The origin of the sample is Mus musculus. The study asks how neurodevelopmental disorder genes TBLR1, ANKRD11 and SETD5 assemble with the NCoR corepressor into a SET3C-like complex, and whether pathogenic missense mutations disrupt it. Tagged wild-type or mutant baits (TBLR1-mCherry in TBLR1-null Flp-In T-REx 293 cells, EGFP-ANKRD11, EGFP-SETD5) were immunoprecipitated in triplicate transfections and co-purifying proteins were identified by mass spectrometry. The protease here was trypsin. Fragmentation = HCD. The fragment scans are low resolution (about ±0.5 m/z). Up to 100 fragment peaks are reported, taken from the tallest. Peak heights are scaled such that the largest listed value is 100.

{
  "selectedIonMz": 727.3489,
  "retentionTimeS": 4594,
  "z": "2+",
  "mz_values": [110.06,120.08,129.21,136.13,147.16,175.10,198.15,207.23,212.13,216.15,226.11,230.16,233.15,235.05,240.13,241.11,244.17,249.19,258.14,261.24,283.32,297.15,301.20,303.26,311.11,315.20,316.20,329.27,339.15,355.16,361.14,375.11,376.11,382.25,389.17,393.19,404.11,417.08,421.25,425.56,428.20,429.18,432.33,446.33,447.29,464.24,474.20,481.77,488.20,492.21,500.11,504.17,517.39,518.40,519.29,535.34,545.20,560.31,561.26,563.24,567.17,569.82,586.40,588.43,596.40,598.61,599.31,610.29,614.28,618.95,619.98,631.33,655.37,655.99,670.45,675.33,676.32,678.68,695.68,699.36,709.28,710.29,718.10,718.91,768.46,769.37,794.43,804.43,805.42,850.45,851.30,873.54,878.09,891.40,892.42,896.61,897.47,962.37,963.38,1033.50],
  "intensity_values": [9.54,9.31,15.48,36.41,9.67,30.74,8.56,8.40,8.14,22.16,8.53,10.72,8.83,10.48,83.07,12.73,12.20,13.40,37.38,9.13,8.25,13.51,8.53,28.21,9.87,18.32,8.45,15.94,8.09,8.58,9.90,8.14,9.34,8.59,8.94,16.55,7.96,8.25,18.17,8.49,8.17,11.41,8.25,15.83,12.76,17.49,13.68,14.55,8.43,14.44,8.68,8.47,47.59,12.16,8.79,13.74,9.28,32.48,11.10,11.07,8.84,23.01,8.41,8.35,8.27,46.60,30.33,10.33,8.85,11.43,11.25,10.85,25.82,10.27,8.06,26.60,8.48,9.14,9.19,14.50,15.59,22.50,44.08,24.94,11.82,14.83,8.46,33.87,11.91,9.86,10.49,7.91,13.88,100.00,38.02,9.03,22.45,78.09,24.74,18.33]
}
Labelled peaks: y1 (175.10), y2 (303.26), y3 (432.33), y4 (560.31), y5 (675.33), y6 (804.43), y7 (891.40), y7^2+ (446.33), y8 (962.37), y9 (1033.50), y9^2+ (517.39), y10^2+ (598.61), b3 (258.14), b4 (421.25), b5 (492.21), b6 (563.24), y7-18 (873.54), b3-18 (240.13), b4-17 (404.11), b5-18 (474.20), a3 (230.16), a4 (393.19), a5 (464.24), p-18^2+ (718.10), Imm-Y (136.13), y4 M+1 (561.26), y5 M+1 (676.32), y6 M+1 (805.42), y7 M+1 (892.42), y8 M+1 (963.38)
Best candidate: GSLYAASEDQEKR (secure)
PTMs: none; Formula: C60H96N18O24; Theoretical neutral mass: 1452.6845 Da; Intensity explained: 52%; Protein: RNA polymerase-associated protein CTR9 homolog (Ctr9, Q62018); Taxon: Mus musculus; Precursor neutral mass: 1452.683 Da